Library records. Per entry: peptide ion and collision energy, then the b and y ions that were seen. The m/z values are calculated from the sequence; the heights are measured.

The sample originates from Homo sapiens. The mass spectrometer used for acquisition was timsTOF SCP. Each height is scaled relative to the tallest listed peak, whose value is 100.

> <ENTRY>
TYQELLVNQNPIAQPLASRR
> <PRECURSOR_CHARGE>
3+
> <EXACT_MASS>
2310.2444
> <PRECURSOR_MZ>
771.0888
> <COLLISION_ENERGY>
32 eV
265.118(27) (b2);
350.217(38) (y6^2+);
393.177(30) (b3);
414.246(42) (y7^2+);
449.764(26) (y8^2+);
489.289(32) (y4);
522.219(71) (b4);
554.833(53) (y10^2+);
611.854(18) (y11^2+);
635.304(35) (b5);
675.884(50) (y12^2+);
732.905(46) (y13^2+);
748.388(26) (b6);
782.439(100) (y14^2+);
838.981(37) (y15^2+);
847.456(17) (b7);
895.523(25) (y16^2+);
960.045(32) (y17^2+);
961.499(28) (b8);
1024.074(34) (y18^2+);
1089.557(12) (b9)
$$$$

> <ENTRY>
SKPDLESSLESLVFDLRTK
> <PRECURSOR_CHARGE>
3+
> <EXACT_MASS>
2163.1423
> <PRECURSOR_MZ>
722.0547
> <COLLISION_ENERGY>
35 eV
439.758(57) (y7^2+);
517.346(65) (y4);
541.298(13) (b5);
604.338(55) (y10^2+);
632.373(52) (y5);
660.880(75) (y11^2+);
779.441(42) (y6);
812.433(100) (y14^2+);
824.409(65) (b15^2+);
844.405(7) (b8);
878.509(39) (y7);
957.489(31) (b9);
975.015(40) (y17^2+);
1286.647(13) (b12)
$$$$

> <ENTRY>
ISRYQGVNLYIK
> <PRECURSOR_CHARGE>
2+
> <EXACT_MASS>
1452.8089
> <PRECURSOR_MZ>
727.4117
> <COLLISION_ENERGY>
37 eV
357.224(55) (b3);
423.260(90) (y3);
520.288(79) (b4);
648.346(46) (b5);
650.387(100) (y5);
804.436(42) (b7);
918.479(17) (b8);
1031.563(43) (b9);
1194.627(90) (b10);
1307.711(19) (b11)
$$$$

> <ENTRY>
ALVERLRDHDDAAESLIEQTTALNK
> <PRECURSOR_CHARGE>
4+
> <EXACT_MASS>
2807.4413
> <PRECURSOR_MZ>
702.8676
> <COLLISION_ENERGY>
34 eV
388.219(100) (y7^2+);
445.277(63) (y4);
647.372(78) (y6);
775.431(47) (y7);
796.395(56) (b14^2+);
839.911(81) (b15^2+);
896.453(79) (b16^2+);
904.473(48) (y8);
1017.516(93) (b18^2+)
$$$$

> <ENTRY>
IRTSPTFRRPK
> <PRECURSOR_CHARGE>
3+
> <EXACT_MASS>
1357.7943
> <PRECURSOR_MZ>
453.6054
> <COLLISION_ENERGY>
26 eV
400.267(49) (y3);
451.272(89) (y7^2+);
458.272(70) (b4);
545.312(76) (y9^2+);
606.852(90) (b10^2+);
656.373(100) (b6)
$$$$

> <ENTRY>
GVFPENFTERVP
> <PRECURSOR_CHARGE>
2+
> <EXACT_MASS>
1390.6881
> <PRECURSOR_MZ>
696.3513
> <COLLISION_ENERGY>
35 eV
500.283(69) (y4);
601.330(61) (y5);
748.399(79) (y6);
862.442(47) (y7);
991.484(54) (y8);
1088.537(100) (y9)
$$$$

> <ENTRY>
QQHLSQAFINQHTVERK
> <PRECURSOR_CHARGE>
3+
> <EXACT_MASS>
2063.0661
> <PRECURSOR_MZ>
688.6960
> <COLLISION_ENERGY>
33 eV
394.183(97) (b3);
507.267(60) (b4);
632.373(45) (y5);
671.865(100) (y11^2+);
735.894(75) (y12^2+);
779.410(59) (y13^2+);
835.952(55) (y14^2+);
897.490(60) (y7);
1011.533(28) (y8)
$$$$

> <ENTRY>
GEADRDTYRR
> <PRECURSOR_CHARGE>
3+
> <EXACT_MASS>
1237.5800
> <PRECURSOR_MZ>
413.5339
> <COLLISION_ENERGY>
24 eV
247.645(25) (y3^2+);
298.169(100) (y4^2+);
331.220(24) (y2);
355.683(44) (y5^2+);
373.135(21) (b4);
433.733(19) (y6^2+);
491.247(19) (y7^2+);
494.283(11) (y3);
526.765(34) (y8^2+);
529.237(25) (b5);
532.741(21) (b9^2+);
591.286(15) (y9^2+);
595.331(19) (y4);
644.263(53) (b6);
908.374(18) (b8)
$$$$

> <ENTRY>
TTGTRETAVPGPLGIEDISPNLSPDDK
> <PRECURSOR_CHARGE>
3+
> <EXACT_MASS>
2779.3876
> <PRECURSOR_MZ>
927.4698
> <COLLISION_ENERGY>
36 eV
474.219(40) (y4);
486.735(15) (y9^2+);
561.251(23) (y5);
726.396(62) (b15^2+);
747.363(60) (b7);
790.918(65) (b16^2+);
855.433(71) (y16^2+);
885.431(52) (y8);
904.973(52) (b18^2+);
917.469(56) (b9);
932.470(100) (y18^2+);
948.489(42) (b19^2+);
972.463(26) (y9);
1110.579(75) (b22^2+);
1154.095(50) (b23^2+);
1200.574(63) (y11);
1499.722(7) (y14)
$$$$

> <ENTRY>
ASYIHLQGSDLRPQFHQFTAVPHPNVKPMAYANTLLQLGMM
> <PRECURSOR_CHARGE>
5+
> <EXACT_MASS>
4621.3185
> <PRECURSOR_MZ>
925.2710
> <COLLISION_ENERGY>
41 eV
281.099(58) (y2);
338.120(58) (y3);
451.204(43) (y4);
572.283(51) (b5);
579.263(64) (y5);
685.367(74) (b6);
692.347(27) (y6);
805.431(100) (y7);
813.425(70) (b7);
841.427(57) (y15^2+);
870.447(37) (b8);
925.968(29) (b16^2+);
957.479(51) (b9);
1072.506(21) (b10);
1185.590(46) (b11);
1199.109(65) (b21^2+)
$$$$

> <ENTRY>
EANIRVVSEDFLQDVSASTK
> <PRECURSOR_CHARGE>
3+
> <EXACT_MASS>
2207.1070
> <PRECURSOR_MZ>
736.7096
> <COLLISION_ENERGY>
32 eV
315.130(45) (b3);
335.193(44) (y3);
342.195(40) (b6^2+);
391.730(52) (b7^2+);
406.230(52) (y4);
418.211(83) (y8^2+);
474.753(54) (y9^2+);
493.262(50) (y5);
548.288(74) (y10^2+);
557.280(48) (b10^2+);
584.315(27) (b5);
592.330(33) (y6);
630.815(64) (b11^2+);
683.383(27) (b6);
687.357(53) (b12^2+);
707.357(100) (y7);
751.386(42) (b13^2+);
782.452(32) (b7);
808.899(55) (b14^2+);
835.416(86) (y8);
869.484(36) (b8);
948.500(28) (y9);
998.527(5) (b9);
1113.553(41) (b10);
1210.595(36) (y11);
1260.622(37) (b11);
1373.706(19) (b12)
$$$$

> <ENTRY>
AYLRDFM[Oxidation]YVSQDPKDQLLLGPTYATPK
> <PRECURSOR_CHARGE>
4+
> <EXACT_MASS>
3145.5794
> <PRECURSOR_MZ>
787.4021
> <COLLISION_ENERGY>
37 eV
345.213(67) (y3);
389.211(69) (y7^2+);
417.721(69) (y8^2+);
474.263(37) (y9^2+);
538.747(100) (b8^2+);
579.314(50) (y5);
588.281(76) (b9^2+);
619.320(78) (b5);
753.340(57) (b12^2+);
766.388(43) (b6);
777.414(54) (y7);
834.436(45) (y8);
913.424(63) (b7);
947.520(36) (y9);
1043.999(37) (b17^2+);
1076.487(35) (b8);
1175.555(73) (b9)
$$$$